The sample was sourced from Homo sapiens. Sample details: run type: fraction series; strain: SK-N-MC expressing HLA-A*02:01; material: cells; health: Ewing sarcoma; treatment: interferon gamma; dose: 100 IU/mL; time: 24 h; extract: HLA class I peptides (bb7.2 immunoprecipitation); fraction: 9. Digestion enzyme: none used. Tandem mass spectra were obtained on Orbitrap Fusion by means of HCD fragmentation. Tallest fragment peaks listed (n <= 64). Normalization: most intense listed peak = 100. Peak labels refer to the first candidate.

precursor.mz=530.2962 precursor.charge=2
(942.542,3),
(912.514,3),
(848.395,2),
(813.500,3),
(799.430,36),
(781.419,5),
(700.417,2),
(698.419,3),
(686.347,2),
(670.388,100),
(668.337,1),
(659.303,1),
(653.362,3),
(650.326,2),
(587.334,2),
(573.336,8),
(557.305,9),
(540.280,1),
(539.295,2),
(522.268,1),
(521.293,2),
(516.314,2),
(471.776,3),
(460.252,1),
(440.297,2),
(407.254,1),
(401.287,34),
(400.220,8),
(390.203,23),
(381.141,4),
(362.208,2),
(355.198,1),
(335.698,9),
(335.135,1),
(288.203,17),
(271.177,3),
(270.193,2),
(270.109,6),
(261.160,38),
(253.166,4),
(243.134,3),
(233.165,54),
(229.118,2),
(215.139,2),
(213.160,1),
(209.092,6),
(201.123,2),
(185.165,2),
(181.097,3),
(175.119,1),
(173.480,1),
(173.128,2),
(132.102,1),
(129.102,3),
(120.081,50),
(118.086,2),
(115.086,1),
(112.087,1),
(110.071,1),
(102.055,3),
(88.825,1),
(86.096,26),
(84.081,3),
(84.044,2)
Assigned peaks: 132.102: y1, 288.203: y2, 401.287: y3, 516.314: y4, 573.336: y5, 670.388: y6, 335.698: y6++, 799.430: y7, 400.220: y7++, 912.514: y8, 261.160: b2, 390.203: b3, 659.303: b6, 270.193: y2-H2O, 271.177: y2-NH3, 653.362: y6-NH3, 781.419: y7-H2O, 233.165: a2, 362.208: a3, 521.293: precursor-H2O++, 201.123: internal-DL-CO, 215.139: internal-LE-CO, 229.118: internal-DL, 243.134: internal-LE, 270.109: internal-PGD, 539.295: internal-PGDLR, 84.044: imm E-H2O, 86.096: imm L/I, 102.055: imm E, 112.087: imm R-NH3, 120.081: imm F
Possible peptides:
#1 FLEPGDLRL	0.99
PTMs: none
Elemental formula: C49H78N12O14
Calculated monoisotopic mass: 1058.5760 Da
Precursor mass error: +1.7 ppm
Matched intensity: 85%
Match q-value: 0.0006
Protein: Cytochrome c oxidase subunit 2 (MT-CO2, P00403)
Location: 127-135
Species: Homo sapiens
Observed mass: 1058.578 Da
Residues the ladder does not order: none